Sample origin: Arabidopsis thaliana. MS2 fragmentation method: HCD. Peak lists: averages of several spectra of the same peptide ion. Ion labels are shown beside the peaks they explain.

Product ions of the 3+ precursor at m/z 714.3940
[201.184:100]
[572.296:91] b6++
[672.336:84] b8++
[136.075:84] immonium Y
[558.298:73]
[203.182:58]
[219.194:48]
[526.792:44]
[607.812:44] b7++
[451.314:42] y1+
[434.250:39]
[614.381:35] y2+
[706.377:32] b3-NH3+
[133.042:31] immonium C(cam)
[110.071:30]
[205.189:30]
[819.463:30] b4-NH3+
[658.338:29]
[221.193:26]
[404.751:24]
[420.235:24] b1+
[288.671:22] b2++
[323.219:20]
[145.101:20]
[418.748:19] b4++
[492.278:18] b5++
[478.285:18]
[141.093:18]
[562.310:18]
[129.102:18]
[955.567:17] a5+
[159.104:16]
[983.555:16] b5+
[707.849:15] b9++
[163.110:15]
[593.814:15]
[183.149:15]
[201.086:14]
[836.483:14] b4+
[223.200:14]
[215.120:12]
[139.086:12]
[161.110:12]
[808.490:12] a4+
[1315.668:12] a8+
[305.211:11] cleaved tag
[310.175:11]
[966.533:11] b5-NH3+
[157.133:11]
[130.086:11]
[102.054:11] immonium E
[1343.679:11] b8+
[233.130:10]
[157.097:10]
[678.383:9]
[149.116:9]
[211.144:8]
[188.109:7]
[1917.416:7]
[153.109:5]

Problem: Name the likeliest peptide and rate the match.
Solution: [iTRAQ8plex]-DRFLFC[Carbamidomethyl]AEAIYK[iTRAQ8plex]
Confidence in the match: near certain, 99%

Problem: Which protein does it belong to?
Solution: Ribulose bisphosphate carboxylase large chain (rbcL, O03042), residues 216 to 227.

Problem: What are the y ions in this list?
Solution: y1 and y2.

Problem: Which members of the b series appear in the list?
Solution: b1, b2, b4, b5, b6, b7, b8 and b9.

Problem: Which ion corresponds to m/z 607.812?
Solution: m/z 607.812: b7++, the first 7 residues (DRFLFCA), charge 2+.